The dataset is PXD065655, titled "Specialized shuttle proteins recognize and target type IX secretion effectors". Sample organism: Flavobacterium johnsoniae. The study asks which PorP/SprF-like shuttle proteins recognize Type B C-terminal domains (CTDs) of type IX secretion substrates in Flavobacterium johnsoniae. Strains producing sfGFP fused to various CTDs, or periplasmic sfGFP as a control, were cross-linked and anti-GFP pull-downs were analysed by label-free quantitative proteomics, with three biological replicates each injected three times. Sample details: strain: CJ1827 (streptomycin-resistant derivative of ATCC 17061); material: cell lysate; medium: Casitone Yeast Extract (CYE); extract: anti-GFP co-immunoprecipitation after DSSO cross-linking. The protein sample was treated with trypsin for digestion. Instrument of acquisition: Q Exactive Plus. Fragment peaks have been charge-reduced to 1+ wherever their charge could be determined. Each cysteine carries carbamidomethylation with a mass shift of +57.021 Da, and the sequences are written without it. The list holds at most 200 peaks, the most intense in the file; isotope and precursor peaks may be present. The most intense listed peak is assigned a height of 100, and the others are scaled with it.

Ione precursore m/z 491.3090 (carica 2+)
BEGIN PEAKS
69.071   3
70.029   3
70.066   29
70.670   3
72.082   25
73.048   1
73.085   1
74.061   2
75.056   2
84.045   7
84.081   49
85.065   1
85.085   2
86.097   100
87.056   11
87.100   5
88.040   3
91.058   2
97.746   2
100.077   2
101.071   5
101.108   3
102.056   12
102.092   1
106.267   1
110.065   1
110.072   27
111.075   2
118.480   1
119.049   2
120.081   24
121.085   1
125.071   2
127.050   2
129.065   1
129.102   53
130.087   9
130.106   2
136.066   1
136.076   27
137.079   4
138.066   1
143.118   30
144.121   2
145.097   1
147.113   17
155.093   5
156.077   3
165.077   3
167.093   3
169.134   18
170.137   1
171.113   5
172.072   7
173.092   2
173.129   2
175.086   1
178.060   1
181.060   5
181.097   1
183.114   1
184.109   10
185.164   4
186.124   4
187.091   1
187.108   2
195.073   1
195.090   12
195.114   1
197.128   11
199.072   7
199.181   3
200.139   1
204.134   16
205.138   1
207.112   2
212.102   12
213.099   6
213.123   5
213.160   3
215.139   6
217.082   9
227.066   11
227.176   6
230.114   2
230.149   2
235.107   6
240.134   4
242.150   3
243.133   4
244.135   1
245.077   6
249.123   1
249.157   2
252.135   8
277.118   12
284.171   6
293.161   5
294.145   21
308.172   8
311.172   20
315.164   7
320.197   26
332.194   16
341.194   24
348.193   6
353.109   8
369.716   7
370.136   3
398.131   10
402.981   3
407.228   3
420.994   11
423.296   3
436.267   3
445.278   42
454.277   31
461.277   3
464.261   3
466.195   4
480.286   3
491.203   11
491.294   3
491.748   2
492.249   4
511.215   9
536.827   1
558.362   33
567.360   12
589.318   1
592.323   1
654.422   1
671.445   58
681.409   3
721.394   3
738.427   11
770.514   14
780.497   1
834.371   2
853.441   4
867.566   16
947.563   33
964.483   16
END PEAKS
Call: NPVLIIQGK
Probability correct: 0.99
Matched intensity: 48%; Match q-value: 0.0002; Taxon: Flavobacterium johnsoniae; Precursor neutral mass: 980.603 Da; Order taken from the database: none
Annotated peaks:
imm. L/I 86.097
y6+ 671.445
y1-H2O+ 129.102
imm. K-NH3 84.081
y4+ 445.278
y5+ 558.362
imm. P 70.066
imm. V 72.082
b3-NH3+ 294.145
b3+ 311.172
y1+ 147.113
y2+ 204.134
y8+ 867.566
y3+ 332.194
y7+ 770.514
b2+ 212.102
a1+ 87.056
a2+ 184.109
y1-NH3+ 130.087
imm. Q-NH3 84.045
y3-NH3+ 315.164
b3-H2O+ 293.161
imm. Q 101.071
imm. L/I isotope 87.100
y2-H2O+ 186.124
b4-NH3+ 407.228
imm. K 101.108
int PVLI 423.296
imm. K-NH3 isotope 85.085
y2-NH3+ 187.108
y1-H2O+ isotope 130.106
y2+ isotope 205.138
y6-NH3+ 654.422
imm. V isotope 73.085